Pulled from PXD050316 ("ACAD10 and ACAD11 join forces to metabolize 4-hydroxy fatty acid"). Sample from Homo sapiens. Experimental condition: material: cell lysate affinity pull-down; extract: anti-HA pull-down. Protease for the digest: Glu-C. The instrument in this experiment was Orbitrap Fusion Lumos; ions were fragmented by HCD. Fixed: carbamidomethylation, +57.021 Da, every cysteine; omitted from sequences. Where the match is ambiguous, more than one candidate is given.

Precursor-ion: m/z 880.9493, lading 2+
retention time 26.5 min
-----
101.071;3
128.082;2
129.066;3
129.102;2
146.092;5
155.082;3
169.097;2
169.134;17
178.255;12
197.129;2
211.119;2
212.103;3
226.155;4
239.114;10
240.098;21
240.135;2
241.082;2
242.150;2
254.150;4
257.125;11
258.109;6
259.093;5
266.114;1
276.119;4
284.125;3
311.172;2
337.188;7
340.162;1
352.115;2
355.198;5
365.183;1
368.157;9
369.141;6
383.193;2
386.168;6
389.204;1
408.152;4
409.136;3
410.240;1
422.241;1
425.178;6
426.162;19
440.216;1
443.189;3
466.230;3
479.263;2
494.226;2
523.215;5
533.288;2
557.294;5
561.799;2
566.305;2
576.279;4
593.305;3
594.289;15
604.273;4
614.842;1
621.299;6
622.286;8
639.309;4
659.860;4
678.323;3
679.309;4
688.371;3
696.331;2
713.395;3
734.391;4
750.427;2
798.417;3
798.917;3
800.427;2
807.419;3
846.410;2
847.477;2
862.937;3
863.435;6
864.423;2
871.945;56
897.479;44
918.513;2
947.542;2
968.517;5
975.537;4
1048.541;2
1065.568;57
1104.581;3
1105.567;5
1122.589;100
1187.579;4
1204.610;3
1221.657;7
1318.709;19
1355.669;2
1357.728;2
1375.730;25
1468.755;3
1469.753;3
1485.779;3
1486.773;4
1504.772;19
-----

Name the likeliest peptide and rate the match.
QQEGPVGPAPSRPALQE (prob. 99%)

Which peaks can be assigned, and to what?
101.07	a1
155.08	int(GP)
169.10	int(PA)
169.13	int(PV-CO)
197.13	int(PV)
239.11	b2-H2O
240.10	b2-NH3
242.15	int(LQ)
254.15	int(GPV)
257.13	b2
258.11	y2-H2O
259.09	y2-NH3
266.11	int(EGP-H2O)
276.12	y2
284.13	int(EGP)
311.17	int(GPVG)
368.16	b3-H2O
369.14	b3-NH3
383.19	int(EGPV)
386.17	b3
389.20	y3
410.24	int(PALQ)
422.24	int(PVGPA)
425.18	b4-H2O
426.16	b4-NH3
443.19	b4
523.22	b5-NH3
533.29	y10^2
557.29	y5
561.80	y11^2
594.29	b12-NH3^2
621.30	b6-H2O
622.29	b6-NH3
639.31	b6
659.86	y13^2
678.32	b7-H2O
679.31	b7-NH3
688.37	y14^2
696.33	b7
713.40	y6
734.39	b15-H2O^2
798.42	b16-H2O^2
798.92	b16-NH3^2
800.43	y7
807.42	b16^2
846.41	b9-H2O
864.42	b9
871.95	p-H2O^2
897.48	y8
968.52	y9
1048.54	y10-NH3
1065.57	y10
1104.58	y11-H2O
1105.57	y11-NH3
1122.59	y11
1187.58	b12-NH3
1204.61	b12
1221.66	y12
1318.71	y13
1355.67	b14-NH3
1357.73	y14-H2O
1375.73	y14
1468.76	b15-NH3
1469.75	b15-NH3 13C
1485.78	b15
1486.77	y15-H2O
1504.77	y15

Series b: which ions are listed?
b2, b3, b4, b6, b7, b9, b12, b15 and b16.

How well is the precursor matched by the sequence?
m/z calculated: 880.9499. Resulting error: -0.7 ppm.